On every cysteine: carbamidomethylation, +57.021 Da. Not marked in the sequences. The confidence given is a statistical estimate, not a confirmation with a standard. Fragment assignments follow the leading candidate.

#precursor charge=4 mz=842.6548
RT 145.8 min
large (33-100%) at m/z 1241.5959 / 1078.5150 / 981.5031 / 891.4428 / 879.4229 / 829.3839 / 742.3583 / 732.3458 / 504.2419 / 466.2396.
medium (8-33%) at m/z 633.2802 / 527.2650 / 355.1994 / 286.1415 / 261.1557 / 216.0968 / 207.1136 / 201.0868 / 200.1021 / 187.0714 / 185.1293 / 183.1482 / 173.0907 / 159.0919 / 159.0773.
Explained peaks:
879.42 y8
1078.52 y10
504.24 y5
1241.60 y11
732.35 y7
633.28 y6
216.10 AGS internal
200.10 AAG internal
527.27 PMGQL internal
261.16 y3
Peptide: LSQQAAGSADADTPMGQLAEALYAQFVENEGGK, 0.60

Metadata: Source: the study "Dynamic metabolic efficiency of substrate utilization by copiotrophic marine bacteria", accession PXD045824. Species listed for the study: Alteromonas macleodii and Ruegeria pomeroyi DSS-3. Experimental condition: strain: DSS-3; material: cells; medium: acetate. The proteins underwent trypsin digestion. Note that the instrument was Orbitrap Fusion.